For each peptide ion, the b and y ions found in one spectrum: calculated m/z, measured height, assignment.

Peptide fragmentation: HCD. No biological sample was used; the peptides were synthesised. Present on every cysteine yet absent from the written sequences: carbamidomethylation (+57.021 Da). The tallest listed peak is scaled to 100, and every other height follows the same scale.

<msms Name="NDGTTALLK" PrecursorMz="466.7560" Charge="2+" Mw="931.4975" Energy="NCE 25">
<mzs>147.113 230.077 260.197 287.099 323.710 373.281 388.146 444.318 545.366 646.413 673.315 703.435</mzs>
<intensities>20 53 13 5 1 7 3 14 30 17 2 100</intensities>
<label>"y1" "b2" "y2" "b3" "y6^2" "y3" "b4" "y4" "y5" "y6" "b7" "y7"</label>
</msms>

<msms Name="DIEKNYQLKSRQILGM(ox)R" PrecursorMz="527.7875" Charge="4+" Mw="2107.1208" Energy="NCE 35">
<mzs>175.119 229.118 379.176 488.771 492.260 541.631 552.819 584.330 609.361 627.344 673.390 754.922 811.943</mzs>
<intensities>44 100 22 78 22 33 89 67 78 89 33 22 56</intensities>
<label>"y1" "b2" "y3" "y8^2" "y4" "y13^3" "y9^2" "y14^3" "y10^2" "y15^3" "y11^2" "y12^2" "y13^2"</label>
</msms>

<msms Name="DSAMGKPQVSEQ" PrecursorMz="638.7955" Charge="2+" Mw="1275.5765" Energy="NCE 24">
<mzs>147.076 203.066 274.103 276.119 363.151 405.144 408.189 457.724 462.165 462.219 501.240 502.247 537.766 565.761 581.282 590.260 687.331 872.447 914.440 1001.472 1003.488 1074.525 1130.515</mzs>
<intensities>97 11 48 21 47 26 1 5 10 9 3 18 24 5 2 16 51 100 57 30 41 9 52</intensities>
<label>"y1" "b2" "b3" "y2" "y3" "b4" "b8^2" "b9^2" "b5" "y4" "b10^2" "y9^2" "y10^2" "b11^2" "y11^2" "b6" "y6" "y8" "b9" "b10" "y9" "y10" "b11"</label>
</msms>

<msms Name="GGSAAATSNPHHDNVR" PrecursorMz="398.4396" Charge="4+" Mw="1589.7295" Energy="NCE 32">
<mzs>115.050 175.119 202.082 273.119 274.187 292.147 320.662 344.156 388.230 389.191 415.194 437.718 494.739 503.257 538.255 588.779 624.297 640.316 659.816 777.375 874.428 988.471 1075.503</mzs>
<intensities>12 12 22 3 7 9 21 5 28 67 2 81 7 31 41 41 24 100 8 24 38 3 2</intensities>
<label>"b2" "y1" "b3" "b4" "y2" "y7^3" "y5^2" "b5" "y3" "y6^2" "b6" "y7^2" "y8^2" "y4" "y9^2" "y10^2" "y11^2" "y5" "y12^2" "y6" "y7" "y8" "y9"</label>
</msms>

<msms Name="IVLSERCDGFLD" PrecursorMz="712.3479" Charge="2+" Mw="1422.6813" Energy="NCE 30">
<mzs>213.160 247.129 326.244 413.276 606.272 698.420 882.377 1011.420 1030.499 1098.452 1177.567 1211.536 1310.604</mzs>
<intensities>83 3 7 2 5 5 8 11 1 52 5 100 10</intensities>
<label>"b2" "y2" "b3" "b4" "y10^2" "b6" "y7" "y8" "b9" "y9" "b10" "y10" "y11"</label>
</msms>

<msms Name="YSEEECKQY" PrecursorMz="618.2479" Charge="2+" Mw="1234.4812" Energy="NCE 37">
<mzs>182.081 251.103 310.140 380.145 438.235 509.188 598.265 638.230 727.308 798.261 856.351 926.356 985.393 1054.415 1072.425</mzs>
<intensities>68 100 28 16 92 15 63 10 25 3 29 6 20 17 33</intensities>
<label>"y1" "b2" "y2" "b3" "y3" "b4" "y4" "b5" "y5" "b6" "y6" "b7" "y7" "b8" "y8"</label>
</msms>